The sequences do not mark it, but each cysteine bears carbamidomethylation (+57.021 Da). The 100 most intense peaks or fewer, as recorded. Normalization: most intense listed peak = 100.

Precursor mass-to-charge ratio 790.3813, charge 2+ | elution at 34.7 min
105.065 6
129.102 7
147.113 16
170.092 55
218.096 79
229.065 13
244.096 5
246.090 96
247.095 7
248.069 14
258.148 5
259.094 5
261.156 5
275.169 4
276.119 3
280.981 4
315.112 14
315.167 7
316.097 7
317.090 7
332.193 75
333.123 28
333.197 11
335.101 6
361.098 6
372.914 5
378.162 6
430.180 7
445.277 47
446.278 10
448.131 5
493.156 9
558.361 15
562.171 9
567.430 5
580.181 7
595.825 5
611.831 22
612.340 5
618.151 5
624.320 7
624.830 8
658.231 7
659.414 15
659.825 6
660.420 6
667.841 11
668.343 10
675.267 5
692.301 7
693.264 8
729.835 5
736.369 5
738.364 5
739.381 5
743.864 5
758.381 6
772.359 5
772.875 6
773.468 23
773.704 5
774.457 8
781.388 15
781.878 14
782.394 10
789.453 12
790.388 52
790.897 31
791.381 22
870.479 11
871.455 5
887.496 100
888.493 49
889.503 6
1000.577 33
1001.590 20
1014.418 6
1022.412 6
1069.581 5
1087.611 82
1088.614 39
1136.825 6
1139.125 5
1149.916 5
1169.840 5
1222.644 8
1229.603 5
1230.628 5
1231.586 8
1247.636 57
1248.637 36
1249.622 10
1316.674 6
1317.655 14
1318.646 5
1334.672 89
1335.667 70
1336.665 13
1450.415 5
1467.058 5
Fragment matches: 147.11 y1 +K | 275.17 y2 +Q | 332.19 y3 +G | 445.28 y4 +L | 558.36 y5 +L | 659.41 y6 +T | 887.50 y8 +NN | 1000.58 y9 +I | 1087.61 y10 +S | 1247.64 y11 +C | 624.32 y11^2 | 1334.67 y12 +S | 667.84 y12^2 | 246.09 b2 +NM | 333.12 b3 +S | 493.16 b4 +C | 580.18 b5 +S | 693.26 b6 +I | 1022.41 b9 +NNT | 129.10 y1-18 | 258.15 y2-17 | 315.17 y3-17 | 870.48 y8-17 | 1230.63 y11-17 | 1316.67 y12-18 | 1317.66 y12-17 | 229.07 b2-17 | 315.11 b3-18 | 316.10 b3-17 | 562.17 b5-18 | 675.27 b6-18 | 218.10 a2 | 781.39 prec-18^2 | 781.88 prec-17^2 | 248.07 internal SC | 317.09 internal SCS-18 | 335.10 internal SCS | 247.10 b2 13C | 333.20 y3 13C | 446.28 y4 13C | 660.42 y6 13C | 668.34 y12^2 13C | 888.49 y8 13C | 889.50 y8 13C2 | 1001.59 y9 13C | 1088.61 y10 13C | 1248.64 y11 13C | 1335.67 y12 13C | 1336.67 y12 13C2
Best hit: NMSCSINNTLLGQK
Probability: 99%
Chemical formula: C63H110N20O23S2
Calculated monoisotopic mass: 1578.7494 Da
Mass error: -0.9 ppm
Cleavages seen: 11 of 13
Precursor neutral mass: 1578.748 Da

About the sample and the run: The sample: run type: standard. Acquired with HCD fragmentation. No biological sample was used; the peptides were synthesised.